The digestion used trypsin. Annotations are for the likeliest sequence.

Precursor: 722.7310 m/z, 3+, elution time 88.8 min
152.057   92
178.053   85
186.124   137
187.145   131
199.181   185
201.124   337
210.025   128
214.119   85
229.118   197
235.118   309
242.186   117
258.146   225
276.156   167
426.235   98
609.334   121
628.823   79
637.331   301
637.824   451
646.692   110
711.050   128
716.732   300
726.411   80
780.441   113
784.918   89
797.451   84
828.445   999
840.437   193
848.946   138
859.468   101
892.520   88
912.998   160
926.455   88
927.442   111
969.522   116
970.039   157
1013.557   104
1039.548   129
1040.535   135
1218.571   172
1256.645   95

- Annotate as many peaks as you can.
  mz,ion
276.156,y(2) +EK
828.445,y(7)
1013.557,y(9) +GK
1256.645,y(11) +NE
628.823,y(11)^2
784.918,y(14)^2 +QAL
848.946,y(15)^2 +Q
912.998,y(16)^2 +K
969.522,y(17)^2 +L
646.692,y(17)^3
229.118,b(2) +EV
726.411,b(6)
797.451,b(7) +A
258.146,y(2)-H2O
840.437,y(15)-NH3^2
892.520,b(8)-H2O
201.124,a(2)
716.732,p-H2O^3
186.124,int. GK
242.186,int. LK

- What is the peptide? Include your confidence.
  1) EVLKQQALNEGKPENIVEK | confident